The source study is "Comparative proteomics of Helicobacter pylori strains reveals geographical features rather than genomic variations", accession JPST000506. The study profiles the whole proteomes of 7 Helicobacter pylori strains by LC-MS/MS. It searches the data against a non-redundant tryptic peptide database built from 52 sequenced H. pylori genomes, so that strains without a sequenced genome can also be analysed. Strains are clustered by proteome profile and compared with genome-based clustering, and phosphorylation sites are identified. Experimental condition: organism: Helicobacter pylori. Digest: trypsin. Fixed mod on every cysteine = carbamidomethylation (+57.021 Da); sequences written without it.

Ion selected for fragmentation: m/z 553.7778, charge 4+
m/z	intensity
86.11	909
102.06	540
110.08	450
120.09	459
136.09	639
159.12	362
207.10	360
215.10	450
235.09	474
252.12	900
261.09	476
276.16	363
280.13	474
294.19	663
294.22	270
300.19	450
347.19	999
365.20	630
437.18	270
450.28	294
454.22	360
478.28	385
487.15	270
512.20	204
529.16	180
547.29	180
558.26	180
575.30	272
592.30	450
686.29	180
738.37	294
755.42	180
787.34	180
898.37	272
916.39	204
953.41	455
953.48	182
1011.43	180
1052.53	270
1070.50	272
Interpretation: HNLINYESVLLETMTCFK (firm)
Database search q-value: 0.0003
Protein's organism: Helicobacter pylori
Precursor neutral mass: 2211.082 Da
Residues the ladder does not order: H1-L3, Y6-V9, M14-T15, F17-K18
Annotated peaks:
86.11	909	?
102.06	540	?
110.08	450	?
120.09	459	?
136.09	639	?
159.12	362	?
207.10	360	?
215.10	450	?
235.09	474	?
252.12	900	?
261.09	476	?
276.16	363	?
280.13	474	?
294.19	663	y_2
294.22	270	?
300.19	450	internal SVL
347.19	999	b_3-H2O
365.20	630	b_3
437.18	270	y_3-NH3
450.28	294	a_4
454.22	360	y_3
478.28	385	b_4
487.15	270	?
512.20	204	?
529.16	180	?
547.29	180	?
558.26	180	?
575.30	272	b_5-NH3
592.30	450	b_5
686.29	180	y_5
738.37	294	b_6-NH3
755.42	180	?
787.34	180	y_6
898.37	272	y_7-H2O
916.39	204	y_7
953.41	455	?
953.48	182	b_8-H2O
1011.43	180	y_8-H2O
1052.53	270	b_9-H2O
1070.50	272	b_9